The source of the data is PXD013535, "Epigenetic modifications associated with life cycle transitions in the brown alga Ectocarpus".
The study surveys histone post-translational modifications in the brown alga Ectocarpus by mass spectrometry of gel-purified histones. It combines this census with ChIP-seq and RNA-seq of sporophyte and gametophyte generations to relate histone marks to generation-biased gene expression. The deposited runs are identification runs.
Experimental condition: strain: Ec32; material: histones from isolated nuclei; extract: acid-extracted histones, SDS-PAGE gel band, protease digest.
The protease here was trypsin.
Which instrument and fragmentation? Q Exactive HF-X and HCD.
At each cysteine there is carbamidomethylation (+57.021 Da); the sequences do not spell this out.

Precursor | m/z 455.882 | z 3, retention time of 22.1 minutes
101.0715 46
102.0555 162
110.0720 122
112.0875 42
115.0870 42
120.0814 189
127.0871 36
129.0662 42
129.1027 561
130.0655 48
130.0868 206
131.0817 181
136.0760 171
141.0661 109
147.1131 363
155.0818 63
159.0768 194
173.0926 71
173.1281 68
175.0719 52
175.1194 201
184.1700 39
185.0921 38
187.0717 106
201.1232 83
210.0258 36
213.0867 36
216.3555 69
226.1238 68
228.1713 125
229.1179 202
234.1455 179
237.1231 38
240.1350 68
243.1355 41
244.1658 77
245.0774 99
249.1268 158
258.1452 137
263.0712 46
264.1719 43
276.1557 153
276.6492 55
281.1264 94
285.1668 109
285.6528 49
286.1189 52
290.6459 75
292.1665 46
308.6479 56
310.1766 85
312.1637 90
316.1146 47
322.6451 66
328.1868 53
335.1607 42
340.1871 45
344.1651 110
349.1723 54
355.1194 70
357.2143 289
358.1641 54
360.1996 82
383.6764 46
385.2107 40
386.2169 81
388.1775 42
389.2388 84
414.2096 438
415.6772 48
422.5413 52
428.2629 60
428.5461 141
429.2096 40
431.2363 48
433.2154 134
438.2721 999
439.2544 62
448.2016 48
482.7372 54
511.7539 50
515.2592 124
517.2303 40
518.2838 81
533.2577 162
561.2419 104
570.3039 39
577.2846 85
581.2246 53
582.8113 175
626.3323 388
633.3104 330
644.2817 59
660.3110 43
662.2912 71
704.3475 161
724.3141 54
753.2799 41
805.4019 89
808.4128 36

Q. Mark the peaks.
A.
- 102.0555: imm E
- 112.0875: imm R-NH3
- 129.1027: y1-H2O
- 130.0868: y1-NH3
- 147.1131: y1
- 258.1452: y2-H2O
- 276.1557: y2
- 281.1264: b5^2
- 285.1668: b3
- 308.6479: y5-NH3^2
- 316.1146: int(ADE)
- 322.6451: b6-H2O^2
- 344.1651: y6-NH3^2
- 358.1641: b7-H2O^2
- 386.2169: a4
- 389.2388: y3
- 414.2096: b4
- 415.6772: b8-H2O^2
- 518.2838: y4
- 561.2419: b5
- 633.3104: y5
- 644.2817: b6-H2O
- 662.2912: b6
- 704.3475: y6
- 805.4019: y7

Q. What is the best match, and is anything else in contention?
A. RAGEM[+15.9949]TADEIEK (prob. 99%)

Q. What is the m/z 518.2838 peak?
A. The peak at m/z 518.2838 is assigned to y4, which represents the last 4 residues (EIEK), charge 1+.

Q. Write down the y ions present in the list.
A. y1, y2, y3, y4, y5, y6 and y7.

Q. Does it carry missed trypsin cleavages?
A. 1 altogether: after R1.